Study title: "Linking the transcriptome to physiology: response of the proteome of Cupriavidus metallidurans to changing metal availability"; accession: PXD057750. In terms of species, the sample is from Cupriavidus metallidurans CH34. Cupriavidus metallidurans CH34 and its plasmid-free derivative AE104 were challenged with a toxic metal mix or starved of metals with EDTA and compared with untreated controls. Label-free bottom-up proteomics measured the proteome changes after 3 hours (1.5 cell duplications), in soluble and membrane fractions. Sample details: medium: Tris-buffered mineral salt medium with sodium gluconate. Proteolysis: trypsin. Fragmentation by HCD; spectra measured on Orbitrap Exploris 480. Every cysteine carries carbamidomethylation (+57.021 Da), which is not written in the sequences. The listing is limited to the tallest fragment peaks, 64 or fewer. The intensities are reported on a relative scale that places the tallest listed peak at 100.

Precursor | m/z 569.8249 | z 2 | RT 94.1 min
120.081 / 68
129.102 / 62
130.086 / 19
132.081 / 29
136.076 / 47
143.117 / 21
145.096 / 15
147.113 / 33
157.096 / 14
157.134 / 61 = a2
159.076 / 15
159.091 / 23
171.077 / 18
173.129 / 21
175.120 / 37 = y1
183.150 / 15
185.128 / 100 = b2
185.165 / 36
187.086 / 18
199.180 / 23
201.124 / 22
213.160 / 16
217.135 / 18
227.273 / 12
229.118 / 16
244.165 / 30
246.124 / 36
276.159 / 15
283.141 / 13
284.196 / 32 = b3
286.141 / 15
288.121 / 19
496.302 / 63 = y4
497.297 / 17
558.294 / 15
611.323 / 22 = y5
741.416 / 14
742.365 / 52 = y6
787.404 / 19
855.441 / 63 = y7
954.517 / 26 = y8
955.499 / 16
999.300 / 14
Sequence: ALVLMDHALR
Reliability: high, 99%
Mods: none
Molecular formula: C50H87N15O13S
Calculated monoisotopic mass: 1137.6328 Da
Mass error: +2.1 ppm
Source protein: Chorismate synthase (aroC, Q1LPA2)
Protein positions: 337-346
Organism: Cupriavidus metallidurans
Neutral mass: 1137.635 Da
Specificity: one end was not made by the enzyme